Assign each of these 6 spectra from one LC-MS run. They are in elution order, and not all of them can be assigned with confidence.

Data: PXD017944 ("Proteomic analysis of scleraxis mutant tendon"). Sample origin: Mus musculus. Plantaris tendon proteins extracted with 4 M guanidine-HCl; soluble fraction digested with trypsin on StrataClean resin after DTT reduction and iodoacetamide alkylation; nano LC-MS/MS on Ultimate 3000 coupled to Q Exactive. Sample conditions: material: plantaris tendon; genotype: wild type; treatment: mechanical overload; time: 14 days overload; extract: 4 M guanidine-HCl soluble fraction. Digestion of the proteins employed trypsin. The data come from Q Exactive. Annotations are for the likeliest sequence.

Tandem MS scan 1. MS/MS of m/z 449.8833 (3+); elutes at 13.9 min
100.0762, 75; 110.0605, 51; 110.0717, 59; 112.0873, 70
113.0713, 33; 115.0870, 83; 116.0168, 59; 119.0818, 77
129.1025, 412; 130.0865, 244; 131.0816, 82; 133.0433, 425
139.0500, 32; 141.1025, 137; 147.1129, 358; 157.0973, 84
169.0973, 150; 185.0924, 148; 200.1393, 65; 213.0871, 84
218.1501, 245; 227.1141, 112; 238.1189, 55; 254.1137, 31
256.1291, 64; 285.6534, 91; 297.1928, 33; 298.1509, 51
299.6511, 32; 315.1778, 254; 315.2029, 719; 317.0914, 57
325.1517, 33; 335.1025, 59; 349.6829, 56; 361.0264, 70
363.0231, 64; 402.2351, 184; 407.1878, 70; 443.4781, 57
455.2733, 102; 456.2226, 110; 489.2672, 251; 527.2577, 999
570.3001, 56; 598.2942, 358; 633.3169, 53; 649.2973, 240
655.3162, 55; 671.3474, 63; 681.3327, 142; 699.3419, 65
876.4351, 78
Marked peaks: y1 = 147.11, y2 = 218.15, y3 = 315.20, y4 = 402.24, y5 = 489.27, y6 = 649.30, y6++ = 325.15, b3 = 315.18, b5 = 527.26, b6 = 598.29, b6++ = 299.65, b7 = 699.34, y1-H2O = 129.10, y1-NH3 = 130.09, y2-H2O = 200.14, y3-H2O = 297.19, b3-NH3 = 298.15, b7-H2O = 681.33, a2 = 131.08, a6 = 570.30, a7 = 671.35, int. PA-CO = 141.10, int. SP-CO = 157.10, int. PA = 169.10, int. SP = 185.09, int. PD = 213.09, int. SPA-H2O = 238.12, int. SPA = 256.13, int. C[Carbamidomethyl]SS-H2O = 317.09, int. C[Carbamidomethyl]SS = 335.10, int. SRPD = 456.22, immonium R-NH3 = 112.09, immonium C(cam) = 133.04
Candidates: {"ASRPDATC[Carbamidomethyl]SSPAK": 0.99}
Formula: C53H90N18O21S | Monoisotopic mass: 1346.6249 Da | Cleavages seen: 9 of 12 | Species: Mus musculus

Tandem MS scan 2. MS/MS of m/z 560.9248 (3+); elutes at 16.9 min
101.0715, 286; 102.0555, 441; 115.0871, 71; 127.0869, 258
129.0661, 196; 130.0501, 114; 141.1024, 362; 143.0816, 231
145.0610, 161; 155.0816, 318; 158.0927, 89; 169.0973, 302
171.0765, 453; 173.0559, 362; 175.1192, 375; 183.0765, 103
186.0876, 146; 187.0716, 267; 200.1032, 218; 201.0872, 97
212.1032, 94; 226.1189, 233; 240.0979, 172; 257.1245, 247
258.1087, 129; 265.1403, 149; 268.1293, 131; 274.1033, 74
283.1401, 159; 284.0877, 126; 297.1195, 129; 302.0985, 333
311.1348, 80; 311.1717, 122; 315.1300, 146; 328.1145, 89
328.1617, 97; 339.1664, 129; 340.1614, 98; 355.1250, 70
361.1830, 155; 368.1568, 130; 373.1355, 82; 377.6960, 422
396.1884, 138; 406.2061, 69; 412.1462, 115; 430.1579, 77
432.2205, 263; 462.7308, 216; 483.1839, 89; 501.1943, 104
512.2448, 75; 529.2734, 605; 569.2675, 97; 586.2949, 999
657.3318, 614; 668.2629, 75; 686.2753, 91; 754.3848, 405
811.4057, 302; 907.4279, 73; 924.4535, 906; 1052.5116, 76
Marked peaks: y1 = 175.12, y3 = 361.18, y4 = 432.22, y5 = 529.27, y5++ = 265.14, y6 = 586.29, y10 = 924.45, y10++ = 462.73, b2 = 173.06, b3 = 302.10, y1-NH3 = 158.09, y5-NH3 = 512.24, y6-NH3 = 569.27, y7-H2O++ = 328.16, y10-NH3 = 907.43, b3-H2O = 284.09, a2 = 145.06, a3 = 274.10, int. GAA = 200.10, int. AGP = 226.12, int. AGE-H2O = 240.10, int. GAAG = 257.12, int. AGE = 258.11, int. GPAG = 283.14, int. PGPS = 339.17, int. PGPSG = 396.19, immonium E = 102.06
Candidates: {"DGETGAAGPPGPSGPAGER isolated at M+1": 0.90}
Formula: C68H106N22O28 | Monoisotopic mass: 1678.7547 Da | Cleavages seen: 8 of 18

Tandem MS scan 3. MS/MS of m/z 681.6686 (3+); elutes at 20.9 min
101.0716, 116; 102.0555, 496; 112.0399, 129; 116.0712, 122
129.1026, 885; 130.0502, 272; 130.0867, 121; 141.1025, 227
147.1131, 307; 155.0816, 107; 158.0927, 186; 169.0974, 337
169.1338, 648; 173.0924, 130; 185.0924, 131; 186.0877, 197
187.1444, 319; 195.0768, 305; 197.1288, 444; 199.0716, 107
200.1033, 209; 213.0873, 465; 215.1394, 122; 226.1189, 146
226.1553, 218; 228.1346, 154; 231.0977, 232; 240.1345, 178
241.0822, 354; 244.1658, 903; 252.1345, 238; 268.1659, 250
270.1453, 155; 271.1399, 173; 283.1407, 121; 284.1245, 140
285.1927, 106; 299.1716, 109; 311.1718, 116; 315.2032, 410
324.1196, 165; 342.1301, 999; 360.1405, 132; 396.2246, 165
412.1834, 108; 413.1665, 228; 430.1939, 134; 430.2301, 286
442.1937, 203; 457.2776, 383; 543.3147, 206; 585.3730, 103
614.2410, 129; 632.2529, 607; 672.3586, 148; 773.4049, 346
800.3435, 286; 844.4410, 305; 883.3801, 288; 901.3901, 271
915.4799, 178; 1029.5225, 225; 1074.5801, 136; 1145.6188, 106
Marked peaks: y1 = 147.11, y2 = 244.17, y3 = 315.20, y4 = 430.23, y5 = 543.31, y6 = 672.36, y7 = 773.40, y8 = 844.44, y9 = 915.48, y10 = 1029.52, b4 = 430.19, b6 = 632.25, b8 = 800.34, b9 = 901.39, y1-H2O = 129.10, y1-NH3 = 130.09, y2-H2O = 226.16, b3-H2O = 283.14, b3-NH3 = 284.12, b4-H2O = 412.18, b4-NH3 = 413.17, b6-H2O = 614.24, b9-H2O = 883.38, b9-H2O++ = 442.19, int. PAT-H2O = 252.13, int. PAT = 270.15, int. INA = 299.17, immonium E = 102.06
Candidates: {"GDKESDPATINAATEIDAPK": 0.99}
Formula: C85H139N23O35 | Monoisotopic mass: 2041.9804 Da | Cleavages seen: 14 of 19 | Species: Mus musculus

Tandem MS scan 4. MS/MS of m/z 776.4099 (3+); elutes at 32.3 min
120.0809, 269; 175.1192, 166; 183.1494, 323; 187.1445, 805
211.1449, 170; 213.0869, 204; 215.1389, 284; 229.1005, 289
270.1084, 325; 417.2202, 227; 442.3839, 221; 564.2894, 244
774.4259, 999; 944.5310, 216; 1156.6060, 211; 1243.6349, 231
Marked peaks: y1 = 175.12, y4 = 417.22, y5 = 564.29, y7 = 774.43, y9 = 944.53, y11 = 1156.61, y12 = 1243.63, b2 = 215.14, a2 = 187.14, int. LP-CO = 183.15, int. LP = 211.14, int. PD = 213.09, int. PM = 229.10, int. PDG = 270.11, immonium F = 120.08
Candidates: {"TIVDLGGTPMVSPDGLPLFGQGR": 0.90}
Formula: C103H167N27O32S | Monoisotopic mass: 2326.1991 Da | Cleavages seen: 8 of 22 | Species: Mus musculus

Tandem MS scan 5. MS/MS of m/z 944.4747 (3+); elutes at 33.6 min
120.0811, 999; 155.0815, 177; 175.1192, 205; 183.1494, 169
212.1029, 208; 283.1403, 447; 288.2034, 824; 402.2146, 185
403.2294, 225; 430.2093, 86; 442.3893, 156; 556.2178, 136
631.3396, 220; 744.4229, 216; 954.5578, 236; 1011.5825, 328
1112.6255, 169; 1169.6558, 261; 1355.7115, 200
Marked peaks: y1 = 175.12, y2 = 288.20, y3 = 403.23, y5 = 631.34, y6 = 744.42, y8 = 954.56, y9 = 1011.58, y10 = 1112.63, y11 = 1169.66, y13 = 1355.71, b6-H2O = 556.22, int. PG = 155.08, int. PGG = 212.10, int. APGG = 283.14, int. PGGAF = 430.21, immonium F = 120.08
Candidates: {"ELGC[Carbamidomethyl]GGALAAPGGAFFGEGTGPIILDDLR": 0.90}
Formula: C125H195N33O40S | Monoisotopic mass: 2830.3960 Da | Cleavages seen: 10 of 28 | Species: Mus musculus

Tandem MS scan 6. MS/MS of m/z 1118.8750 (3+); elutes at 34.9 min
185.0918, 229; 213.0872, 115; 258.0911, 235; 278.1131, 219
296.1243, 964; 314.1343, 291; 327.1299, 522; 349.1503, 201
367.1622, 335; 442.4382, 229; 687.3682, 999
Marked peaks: y6 = 687.37, b2 = 213.09, b3 = 314.13, b3-H2O = 296.12, b4-H2O = 367.16, a2 = 185.09, int. PC[Carbamidomethyl] = 258.09, int. PND = 327.13
Candidates: {"DPTAPC[Carbamidomethyl]SLTDALDHFQVESLDELIPNDLTK": 0.60}